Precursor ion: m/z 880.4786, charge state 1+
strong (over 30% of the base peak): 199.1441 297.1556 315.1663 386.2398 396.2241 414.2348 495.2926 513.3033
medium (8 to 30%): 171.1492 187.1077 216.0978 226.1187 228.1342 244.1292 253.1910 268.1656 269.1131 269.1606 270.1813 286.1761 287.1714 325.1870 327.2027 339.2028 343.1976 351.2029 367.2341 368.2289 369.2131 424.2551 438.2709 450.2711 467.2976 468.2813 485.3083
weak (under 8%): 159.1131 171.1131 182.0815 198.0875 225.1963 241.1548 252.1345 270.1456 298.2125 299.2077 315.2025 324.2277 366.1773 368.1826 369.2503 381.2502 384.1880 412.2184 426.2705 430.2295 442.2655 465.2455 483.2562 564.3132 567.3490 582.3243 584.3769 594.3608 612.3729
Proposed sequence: VVAGSVVSY
Probability correct: 99%
Modified residues: none
Formula: C40H65N9O13
Theoretical neutral mass: 879.4702 Da
Mass error: +1.3 ppm
Cleavages seen: 7 of 8
Protein match: Transmembrane protein 141 (TMEM141, Q96I45)
Protein's organism: Homo sapiens
Precursor neutral mass: 879.471 Da
Order not fixed by the main ion series: none
Fragment matches: 182.0815 y1; 269.1131 y2; 368.1826 y3; 199.1441 b2; 270.1813 b3; 327.2027 b4; 414.2348 b5; 513.3033 b6; 612.3729 b7; 396.2241 b5-H2O; 495.2926 b6-H2O; 594.3608 b7-H2O; 171.1492 a2; 299.2077 a4; 386.2398 a5; 485.3083 a6; 584.3769 a7; 159.1131 int SV-CO; 171.1131 int VA; 187.1077 int SV; 198.0875 int AGS-H2O; 216.0978 int AGS; 226.1187 int GSV-H2O; 228.1342 int VAG; 244.1292 int GSV; 268.1656 int SVV-H2O; 286.1761 int SVV; 315.1663 int VAGS; 343.1976 int GSVV

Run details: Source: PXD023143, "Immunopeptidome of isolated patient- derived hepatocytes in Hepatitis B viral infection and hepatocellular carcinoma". Organism: Homo sapiens. Experimental condition: extract: HLA-I bound peptides (immunoprecipitation). The peptides were analyzed without enzymatic digestion. Precursors were fragmented using HCD; instrument: Orbitrap Fusion Lumos.